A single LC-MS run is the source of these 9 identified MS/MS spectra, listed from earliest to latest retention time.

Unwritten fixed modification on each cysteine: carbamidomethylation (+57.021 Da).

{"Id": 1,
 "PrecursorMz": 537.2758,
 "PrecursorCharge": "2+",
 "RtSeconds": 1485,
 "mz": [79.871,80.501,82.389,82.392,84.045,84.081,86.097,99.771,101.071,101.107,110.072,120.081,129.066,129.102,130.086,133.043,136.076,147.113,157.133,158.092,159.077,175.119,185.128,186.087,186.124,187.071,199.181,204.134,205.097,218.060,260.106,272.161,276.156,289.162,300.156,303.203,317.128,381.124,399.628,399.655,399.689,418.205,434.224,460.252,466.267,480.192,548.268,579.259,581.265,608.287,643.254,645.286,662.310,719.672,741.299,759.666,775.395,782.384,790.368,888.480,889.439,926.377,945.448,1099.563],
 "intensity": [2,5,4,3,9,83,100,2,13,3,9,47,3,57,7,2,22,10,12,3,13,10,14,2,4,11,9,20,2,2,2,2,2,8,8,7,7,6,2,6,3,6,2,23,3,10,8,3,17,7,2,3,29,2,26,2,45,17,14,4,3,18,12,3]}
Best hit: KYGCVYVGK
Conf.: fairly confident, 90%
Precursor mass error: -0.5 ppm; Matched intensity: 32%
Peaks accounted for: 147.113 y1+ | 204.134 y2+ | 303.203 y3+ | 466.267 y4+ | 782.384 y7+ | 945.448 y8+ | 608.287 b5+ | 129.102 y1-H2O+ | 130.086 y1-NH3+ | 186.124 y2-H2O+ | 101.107 a1+ | 84.081 imm K-NH3 | 133.043 imm C(cam) | 136.076 imm Y
Probably mixed in: FGQCYENR (2+, m/z 537.23): 175.119 y1+ | 205.097 b2+ | 289.162 y2+ | 418.205 y3+ | 581.265 y4+ | 741.299 y5+ | 926.377 y7+

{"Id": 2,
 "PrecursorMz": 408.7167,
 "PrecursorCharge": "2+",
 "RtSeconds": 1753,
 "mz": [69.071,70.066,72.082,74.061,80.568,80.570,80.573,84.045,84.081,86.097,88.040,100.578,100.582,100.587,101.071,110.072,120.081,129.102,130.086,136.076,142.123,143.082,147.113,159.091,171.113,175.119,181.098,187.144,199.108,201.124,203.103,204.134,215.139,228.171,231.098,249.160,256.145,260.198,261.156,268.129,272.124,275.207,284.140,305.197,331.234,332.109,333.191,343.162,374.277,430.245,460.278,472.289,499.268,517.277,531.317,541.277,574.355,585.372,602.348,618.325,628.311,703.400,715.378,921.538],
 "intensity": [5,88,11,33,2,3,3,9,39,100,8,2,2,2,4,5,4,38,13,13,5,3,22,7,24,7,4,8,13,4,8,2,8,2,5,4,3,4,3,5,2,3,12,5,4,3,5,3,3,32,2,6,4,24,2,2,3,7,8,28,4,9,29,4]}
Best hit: TPTSPWK
Conf.: confident, 99%
Precursor mass error: +1.3 ppm; Matched intensity: 57%
Peaks accounted for: 147.113 y1+ | 333.191 y2+ | 430.245 y3+ | 517.277 y4+ | 618.325 y5+ | 715.378 y6+ | 199.108 b2+ | 129.102 y1-H2O+ | 130.086 y1-NH3+ | 499.268 y4-H2O+ | 181.098 b2-H2O+ | 74.061 a1+ | 171.113 a2+ | 256.145 int. PW-CO | 284.140 int. PW | 70.066 imm P | 84.081 imm K-NH3 | 159.091 imm W

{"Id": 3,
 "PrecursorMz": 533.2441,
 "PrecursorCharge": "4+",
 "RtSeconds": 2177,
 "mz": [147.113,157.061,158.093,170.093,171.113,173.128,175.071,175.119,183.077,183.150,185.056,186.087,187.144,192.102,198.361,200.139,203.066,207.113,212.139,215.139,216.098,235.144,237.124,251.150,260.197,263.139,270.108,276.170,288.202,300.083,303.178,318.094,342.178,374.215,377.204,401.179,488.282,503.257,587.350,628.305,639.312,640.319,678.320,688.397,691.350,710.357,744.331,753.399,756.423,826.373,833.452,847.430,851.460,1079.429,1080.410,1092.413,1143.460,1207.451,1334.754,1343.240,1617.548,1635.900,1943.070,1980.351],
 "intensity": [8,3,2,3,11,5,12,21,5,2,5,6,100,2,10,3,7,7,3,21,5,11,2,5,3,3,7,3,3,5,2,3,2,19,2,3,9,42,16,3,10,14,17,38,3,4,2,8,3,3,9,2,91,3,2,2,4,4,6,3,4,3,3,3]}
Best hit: GIDSDM[+15.9949]DNIREDLHEAQR
Conf.: fairly confident, 90%
Precursor mass error: +1.4 ppm; Matched intensity: 20%; Protein: Synaptosomal-associated protein (A0A3Q0KRU9); Protein's organism: Schistosoma mansoni
Peaks accounted for: 175.119 y1+ | 303.178 y2+ | 374.215 y3+ | 503.257 y4+ | 640.319 y5+ | 753.399 y6+ | 377.204 y6++ | 171.113 b2+ | 158.093 y1-NH3+

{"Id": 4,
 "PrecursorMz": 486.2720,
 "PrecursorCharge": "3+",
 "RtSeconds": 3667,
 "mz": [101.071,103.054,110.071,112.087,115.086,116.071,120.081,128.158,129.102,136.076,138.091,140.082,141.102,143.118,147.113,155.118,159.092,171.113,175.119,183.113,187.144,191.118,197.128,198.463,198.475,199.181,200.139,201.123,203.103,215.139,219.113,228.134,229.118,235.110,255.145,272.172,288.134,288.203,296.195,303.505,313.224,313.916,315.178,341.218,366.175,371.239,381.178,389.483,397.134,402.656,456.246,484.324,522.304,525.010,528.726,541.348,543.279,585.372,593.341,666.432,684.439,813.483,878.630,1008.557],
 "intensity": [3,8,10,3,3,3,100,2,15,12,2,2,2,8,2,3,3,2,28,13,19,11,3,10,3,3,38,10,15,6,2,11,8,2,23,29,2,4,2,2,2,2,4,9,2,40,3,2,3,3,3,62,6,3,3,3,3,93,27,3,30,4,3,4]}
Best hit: NLLDSTEVTLVPR
Conf.: confident, 99%
Precursor mass error: +0.6 ppm; Matched intensity: 59%; Protein: Dolichyl-diphosphooligosaccharide--protein glycosyltransferase subunit 1 (A0A3Q0KK07); Protein's organism: Schistosoma mansoni
Peaks accounted for: 175.119 y1+ | 272.172 y2+ | 371.239 y3+ | 484.324 y4+ | 585.372 y5+ | 684.439 y6+ | 813.483 y7+ | 228.134 b2+ | 341.218 b3+ | 456.246 b4+ | 543.279 b5+ | 255.145 y2-NH3+ | 666.432 y6-H2O+ | 200.139 a2+ | 313.224 a3+ | 183.113 int. VT-H2O | 187.144 int. TL-CO | 197.128 int. VP | 201.123 int. VT | 215.139 int. TL | 229.118 int. LD | 112.087 imm R-NH3

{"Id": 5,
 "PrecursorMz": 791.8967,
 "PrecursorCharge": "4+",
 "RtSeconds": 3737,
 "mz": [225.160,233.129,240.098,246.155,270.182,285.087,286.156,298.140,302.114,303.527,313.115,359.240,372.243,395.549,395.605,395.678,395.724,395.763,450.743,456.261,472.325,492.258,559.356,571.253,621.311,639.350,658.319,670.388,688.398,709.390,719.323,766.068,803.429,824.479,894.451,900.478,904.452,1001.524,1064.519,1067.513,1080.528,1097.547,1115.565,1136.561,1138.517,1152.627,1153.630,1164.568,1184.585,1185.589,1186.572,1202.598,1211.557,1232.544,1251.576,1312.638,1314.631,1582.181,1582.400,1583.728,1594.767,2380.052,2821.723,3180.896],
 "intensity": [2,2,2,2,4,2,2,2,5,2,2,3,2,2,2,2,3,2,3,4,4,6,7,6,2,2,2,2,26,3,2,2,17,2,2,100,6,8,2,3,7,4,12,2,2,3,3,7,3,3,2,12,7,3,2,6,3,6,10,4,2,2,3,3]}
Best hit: IGVWDTVDTVAHGQNIQQSNTPDESLIAR
Conf.: fairly confident, 90%
Precursor mass error: +1.3 ppm; Matched intensity: 63%; Protein: Protein kinase (A0A3Q0KIA3); Protein's organism: Schistosoma mansoni
Peaks accounted for: 246.155 y2+ | 359.240 y3+ | 472.325 y4+ | 559.356 y5+ | 688.398 y6+ | 803.429 y7+ | 900.478 y8+ | 450.743 y8++ | 1001.524 y9+ | 1115.565 y10+ | 1202.598 y11+ | 270.182 b3+ | 456.261 b4+ | 670.388 y6-H2O+ | 492.258 y9-H2O++ | 1184.585 y11-H2O+ | 1312.638 y12-H2O+ | 286.156 int. VW | 302.114 int. WD | 1185.589 y11-H2O+ 13C

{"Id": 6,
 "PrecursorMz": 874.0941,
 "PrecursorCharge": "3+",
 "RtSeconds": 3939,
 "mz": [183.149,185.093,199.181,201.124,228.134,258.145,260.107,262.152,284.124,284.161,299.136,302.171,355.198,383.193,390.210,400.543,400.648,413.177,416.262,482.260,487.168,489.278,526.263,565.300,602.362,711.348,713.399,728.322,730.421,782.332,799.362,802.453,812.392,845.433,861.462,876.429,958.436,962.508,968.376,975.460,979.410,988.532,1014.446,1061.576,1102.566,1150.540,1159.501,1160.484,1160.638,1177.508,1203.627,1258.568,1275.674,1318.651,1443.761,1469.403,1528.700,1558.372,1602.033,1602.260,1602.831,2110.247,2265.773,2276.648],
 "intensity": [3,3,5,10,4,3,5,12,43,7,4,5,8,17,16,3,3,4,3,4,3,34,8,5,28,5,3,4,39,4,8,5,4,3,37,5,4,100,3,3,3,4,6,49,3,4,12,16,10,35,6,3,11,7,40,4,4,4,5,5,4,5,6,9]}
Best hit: SDPSGGNLANTYPADVVTMQIVQSR
Conf.: confident, 99%
Precursor mass error: +0.2 ppm; Matched intensity: 79%; Protein: Eukaryotic translation initiation factor 3 subunit G (A0A5K4F5N0); Protein's organism: Schistosoma mansoni
Peaks accounted for: 262.152 y2+ | 390.210 y3+ | 489.278 y4+ | 602.362 y5+ | 730.421 y6+ | 861.462 y7+ | 962.508 y8+ | 1061.576 y9+ | 1160.638 y10+ | 1275.674 y11+ | 1443.761 y13+ | 728.322 b8+ | 799.362 b9+ | 1014.446 b11+ | 1177.508 b12+ | 713.399 y6-NH3+ | 845.433 y15-H2O++ | 782.332 b9-NH3+ | 1159.501 b12-H2O+ | 1160.484 b12-NH3+ | 185.093 int. PS | 201.124 int. VT | 228.134 int. NL | 260.107 int. MQ | 284.124 int. PAD | 299.136 int. PSGG | 383.193 int. PADV | 413.177 int. PSGGN | 482.260 int. PADVV | 526.263 int. PSGGNL
Probably mixed in: STQLDTNWTWVQLR (2+, m/z 874.44): 416.262 y3+ | 802.453 y6+ | 988.532 y7+ | 1203.627 y9+ | 1318.651 y10+

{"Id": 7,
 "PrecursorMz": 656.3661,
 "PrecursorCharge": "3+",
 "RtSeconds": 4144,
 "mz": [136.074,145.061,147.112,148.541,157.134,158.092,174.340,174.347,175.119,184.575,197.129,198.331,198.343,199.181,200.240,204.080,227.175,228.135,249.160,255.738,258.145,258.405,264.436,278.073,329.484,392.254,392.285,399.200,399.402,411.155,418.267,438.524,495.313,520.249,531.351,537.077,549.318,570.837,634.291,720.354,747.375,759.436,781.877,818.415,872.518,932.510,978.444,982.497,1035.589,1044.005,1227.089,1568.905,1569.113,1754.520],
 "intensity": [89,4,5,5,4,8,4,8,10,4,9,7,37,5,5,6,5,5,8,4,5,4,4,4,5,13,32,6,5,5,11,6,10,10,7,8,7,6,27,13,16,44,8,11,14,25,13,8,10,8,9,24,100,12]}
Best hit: LKYEDAIVYLNNLGITK
Conf.: fairly confident, 90%
Precursor mass error: -0.5 ppm; Matched intensity: 31%; Protein: Asparagine--tRNA ligase, cytoplasmic (G4LWW1); Protein's organism: Schistosoma mansoni
Peaks accounted for: 147.112 y1+ | 418.267 y4+ | 531.351 y5+ | 759.436 y7+ | 872.518 y8+ | 1035.589 y9+ | 720.354 b6+ | 932.510 b8+ | 399.200 int. NNLG | 136.074 imm Y
Probably mixed in: GSCTISGLIVCALNGSSNR (3+, m/z 655.99): 145.061 b2+ | 175.119 y1+ | 520.249 y5+ | 634.291 y6+ | 747.375 y7+ | 818.415 y8+ | 978.444 y9+

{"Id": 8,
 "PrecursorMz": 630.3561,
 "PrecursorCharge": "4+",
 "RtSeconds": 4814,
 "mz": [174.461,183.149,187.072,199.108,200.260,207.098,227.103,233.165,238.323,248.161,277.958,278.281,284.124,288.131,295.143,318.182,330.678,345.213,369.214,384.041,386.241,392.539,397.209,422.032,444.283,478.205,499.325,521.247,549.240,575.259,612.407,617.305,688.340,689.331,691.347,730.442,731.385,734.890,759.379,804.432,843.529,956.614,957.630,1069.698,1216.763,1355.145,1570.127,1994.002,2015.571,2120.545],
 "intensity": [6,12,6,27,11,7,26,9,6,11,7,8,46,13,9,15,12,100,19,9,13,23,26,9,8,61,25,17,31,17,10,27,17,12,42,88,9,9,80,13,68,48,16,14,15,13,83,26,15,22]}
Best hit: APGGHEPLPEGIFFLLLTGKVPTK
Conf.: fairly confident, 90%
Precursor mass error: -1.7 ppm; Matched intensity: 58%; Protein: Citrate synthase (A0A3Q0KVH9); Protein's organism: Schistosoma mansoni
Peaks accounted for: 248.161 y2+ | 345.213 y3+ | 444.283 y4+ | 730.442 y7+ | 843.529 y8+ | 956.614 y9+ | 1069.698 y10+ | 1216.763 y11+ | 549.240 b6+ | 759.379 b8+ | 521.247 a6+ | 731.385 a8+ | 284.124 int. PEG | 318.182 int. GIF | 386.241 int. TGKV | 397.209 int. LPEG | 478.205 int. PGGHE | 575.259 int. PGGHEP | 691.347 int. PEGIFF

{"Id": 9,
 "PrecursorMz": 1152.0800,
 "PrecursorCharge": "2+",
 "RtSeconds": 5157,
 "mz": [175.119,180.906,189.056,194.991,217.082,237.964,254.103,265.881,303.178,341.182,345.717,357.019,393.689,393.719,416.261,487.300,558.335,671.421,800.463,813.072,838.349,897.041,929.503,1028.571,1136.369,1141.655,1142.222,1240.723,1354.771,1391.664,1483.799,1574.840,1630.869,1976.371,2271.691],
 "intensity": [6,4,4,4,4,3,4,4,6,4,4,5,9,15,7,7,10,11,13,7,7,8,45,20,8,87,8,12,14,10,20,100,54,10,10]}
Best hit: DGVSEGQFENVLVEELAAIQR
Conf.: confident, 99%
Precursor mass error: +0.6 ppm; Matched intensity: 58%; Protein: Eukaryotic translation initiation factor 2c,putative (A0A3Q0KTQ4); Protein's organism: Schistosoma mansoni
Peaks accounted for: 175.119 y1+ | 303.178 y2+ | 416.261 y3+ | 487.300 y4+ | 558.335 y5+ | 671.421 y6+ | 800.463 y7+ | 929.503 y8+ | 1028.571 y9+ | 1141.655 y10+ | 1240.723 y11+ | 1354.771 y12+ | 1483.799 y13+ | 1630.869 y14+ | 217.082 int. SE

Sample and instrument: The sample material stems from Schistosoma mansoni. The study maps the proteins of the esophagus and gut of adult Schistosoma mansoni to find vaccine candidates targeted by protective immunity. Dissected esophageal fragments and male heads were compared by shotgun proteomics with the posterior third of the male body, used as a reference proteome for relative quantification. Sample conditions: material: esophageal fragment; time: adult, 45 days after mouse infection. Digestion: trypsin.